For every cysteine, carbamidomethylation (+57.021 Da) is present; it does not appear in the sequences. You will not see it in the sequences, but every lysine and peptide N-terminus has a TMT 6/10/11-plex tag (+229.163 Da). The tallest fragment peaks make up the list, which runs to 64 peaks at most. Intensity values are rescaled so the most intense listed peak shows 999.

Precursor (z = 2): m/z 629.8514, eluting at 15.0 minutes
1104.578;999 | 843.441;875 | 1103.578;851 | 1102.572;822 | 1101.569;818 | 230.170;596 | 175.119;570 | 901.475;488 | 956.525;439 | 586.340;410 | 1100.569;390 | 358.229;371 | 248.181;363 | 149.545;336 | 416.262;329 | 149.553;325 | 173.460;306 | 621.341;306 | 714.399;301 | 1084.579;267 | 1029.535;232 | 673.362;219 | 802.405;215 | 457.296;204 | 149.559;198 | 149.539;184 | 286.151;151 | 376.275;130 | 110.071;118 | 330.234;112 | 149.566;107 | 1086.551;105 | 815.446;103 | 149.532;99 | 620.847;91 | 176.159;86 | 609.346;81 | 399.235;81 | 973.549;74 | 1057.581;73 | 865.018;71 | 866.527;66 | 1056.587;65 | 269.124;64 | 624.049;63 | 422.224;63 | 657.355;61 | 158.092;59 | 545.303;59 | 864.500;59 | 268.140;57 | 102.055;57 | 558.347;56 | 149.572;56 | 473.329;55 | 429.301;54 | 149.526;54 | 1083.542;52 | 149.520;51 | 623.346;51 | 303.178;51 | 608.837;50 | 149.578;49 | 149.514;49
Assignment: QVEQELQR [0.99]
Molecular formula: C50[13C]4H92N15[15N]O18; Theoretical neutral mass: 1257.6880 Da; Backbone bonds with an ion: 7 of 7; From protein: Cilia- and flagella-associated protein 99 (CFAP99, D6REC4); Protein positions: 312-319; Protein's organism: Homo sapiens; Stretches of unproven order: none
Ions assigned: 102.055 [immonium E], 158.092 [y1-NH3+], 175.119 [y1+], 230.170 [intact tag], 286.151 [y2-NH3+], 303.178 [y2+], 330.234 [a1+], 358.229 [b1+], 399.235 [y3-NH3+], 416.262 [y3+], 429.301 [a2+], 457.296 [b2+], 545.303 [y4+], 558.347 [a3+], 586.340 [b3+], 620.847 [p-H2O++], 621.341 [p-NH3++], 673.362 [y5+], 714.399 [b4+], 802.405 [y6+], 815.446 [a5+], 843.441 [b5+], 901.475 [y7+], 956.525 [b6+], 1056.587 [a7+], 1057.581 [a7+ isotope], 1084.579 [b7+]

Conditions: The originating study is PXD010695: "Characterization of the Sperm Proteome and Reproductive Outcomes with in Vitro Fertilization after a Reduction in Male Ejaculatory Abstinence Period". The analysed material came from Homo sapiens. Recorded for this sample: material: sperm from semen; clinical group: normal. Proteins were proteolysed with trypsin. Acquisition: HCD on Orbitrap Fusion.